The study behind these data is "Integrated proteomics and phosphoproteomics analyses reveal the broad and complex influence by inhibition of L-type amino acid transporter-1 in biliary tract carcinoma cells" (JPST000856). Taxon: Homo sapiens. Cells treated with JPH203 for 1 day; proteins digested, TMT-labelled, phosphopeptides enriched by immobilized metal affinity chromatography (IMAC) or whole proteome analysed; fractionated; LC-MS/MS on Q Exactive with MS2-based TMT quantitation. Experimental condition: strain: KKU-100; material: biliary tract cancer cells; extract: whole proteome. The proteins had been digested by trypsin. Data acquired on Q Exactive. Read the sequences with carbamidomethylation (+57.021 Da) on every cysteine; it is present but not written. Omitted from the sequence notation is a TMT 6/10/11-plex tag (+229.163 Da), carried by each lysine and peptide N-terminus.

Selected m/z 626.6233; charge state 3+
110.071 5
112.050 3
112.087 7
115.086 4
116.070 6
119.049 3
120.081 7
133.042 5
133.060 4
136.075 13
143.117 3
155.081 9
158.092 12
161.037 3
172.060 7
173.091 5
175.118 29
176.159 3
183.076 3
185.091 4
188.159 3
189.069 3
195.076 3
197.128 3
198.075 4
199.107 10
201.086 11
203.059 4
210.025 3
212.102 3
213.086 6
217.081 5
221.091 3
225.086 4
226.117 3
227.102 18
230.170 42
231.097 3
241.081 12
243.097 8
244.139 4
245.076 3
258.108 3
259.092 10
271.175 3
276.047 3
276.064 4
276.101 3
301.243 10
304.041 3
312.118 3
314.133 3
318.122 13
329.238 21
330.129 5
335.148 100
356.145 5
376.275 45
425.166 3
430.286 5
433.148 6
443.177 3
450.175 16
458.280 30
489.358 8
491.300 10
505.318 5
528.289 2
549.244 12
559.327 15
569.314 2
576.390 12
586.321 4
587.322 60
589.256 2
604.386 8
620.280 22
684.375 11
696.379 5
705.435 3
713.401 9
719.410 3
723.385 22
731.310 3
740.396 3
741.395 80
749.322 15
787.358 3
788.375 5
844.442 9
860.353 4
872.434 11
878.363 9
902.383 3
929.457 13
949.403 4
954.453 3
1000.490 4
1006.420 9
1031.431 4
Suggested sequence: VEEPGMGAEEAVDCR [very strong]
Modifications: only the fixed ones
Chemical formula: C73[13C]4H125N20[15N]O29S2
Calculated mass: 1876.8498 Da
Mass error: -0.9 ppm
Explained intensity: 73%
Bonds covered: 14 of 14
Species: Homo sapiens
Neutral mass: 1876.848 Da
Order taken from the database: none
Explained peaks: 335.148 -> y2, 741.395 -> b5, 587.322 -> b3, 230.170 -> cleaved tag, 458.280 -> b2, 175.118 -> y1, 620.280 -> y5, 723.385 -> b5-H2O, 329.238 -> b1, 227.102 -> internal EP, 450.175 -> y3, 749.322 -> y6, 559.327 -> a3, 929.457 -> b7, 318.122 -> y2-NH3, 549.244 -> y4, 158.092 -> y1-NH3, 241.081 -> internal EE-H2O, 684.375 -> b4, 201.086 -> internal AE, 872.434 -> b6, 301.243 -> a1, 259.092 -> internal EE, 199.107 -> internal EP-CO, 713.401 -> a5, 1006.420 -> y9, 878.363 -> y7, 844.442 -> a6, 155.081 -> internal PG, 112.087 -> imm(R-NH3), 433.148 -> y3-NH3, 173.091 -> internal AE-CO, 430.286 -> a2, 330.129 -> internal AEE, 356.145 -> internal EEP, 133.042 -> imm(C(cam)), 1000.490 -> b8, 276.064 -> internal DC, 860.353 -> y7-H2O, 949.403 -> y8, 189.069 -> internal GM, 258.108 -> internal GAE, 231.097 -> internal EE-CO, 312.118 -> internal AEE-H2O, 183.076 -> internal AE-H2O, 731.310 -> y6-H2O, 569.314 -> b3-H2O